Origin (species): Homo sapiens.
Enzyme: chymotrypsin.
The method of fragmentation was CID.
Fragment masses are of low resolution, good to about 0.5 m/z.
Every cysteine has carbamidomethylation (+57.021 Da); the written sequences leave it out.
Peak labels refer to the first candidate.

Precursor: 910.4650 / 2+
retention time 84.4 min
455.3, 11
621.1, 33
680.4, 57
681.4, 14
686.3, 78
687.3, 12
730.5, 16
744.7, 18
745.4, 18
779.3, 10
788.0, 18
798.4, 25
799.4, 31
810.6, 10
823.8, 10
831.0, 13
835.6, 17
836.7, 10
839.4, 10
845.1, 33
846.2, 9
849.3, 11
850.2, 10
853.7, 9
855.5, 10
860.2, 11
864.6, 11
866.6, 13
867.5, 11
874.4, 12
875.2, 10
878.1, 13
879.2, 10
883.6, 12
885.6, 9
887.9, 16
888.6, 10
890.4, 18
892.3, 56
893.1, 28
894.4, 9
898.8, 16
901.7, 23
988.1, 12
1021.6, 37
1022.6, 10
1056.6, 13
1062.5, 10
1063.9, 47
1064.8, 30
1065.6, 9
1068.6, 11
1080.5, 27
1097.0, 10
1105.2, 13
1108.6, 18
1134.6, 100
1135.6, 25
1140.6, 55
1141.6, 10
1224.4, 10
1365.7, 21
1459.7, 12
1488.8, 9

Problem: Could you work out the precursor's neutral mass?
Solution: Take the m/z, subtract 1.00728, multiply what remains by 2, and you get 1818.915 Da.

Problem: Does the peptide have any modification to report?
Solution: No, none.

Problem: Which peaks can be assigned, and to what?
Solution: 686.3 y6+, 799.4 y7+, 1140.6 y10+, 1365.7 y12+, 455.3 b4+, 680.4 b6+, 892.3 b8+, 1021.6 b9+, 1134.6 b10+, 1459.7 b13+, 788.0 b14++ or y14-H2O++, 845.1 b15++ or y15-H2O++, 901.7 parent-H2O++, 681.4 b6+ iso1, 687.3 y6+ iso1, 1022.6 b9+ iso1, 1135.6 b10+ iso1, 1141.6 y10+ iso1

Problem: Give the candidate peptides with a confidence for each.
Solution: LNRAPQPDELPEVDNL [very strong]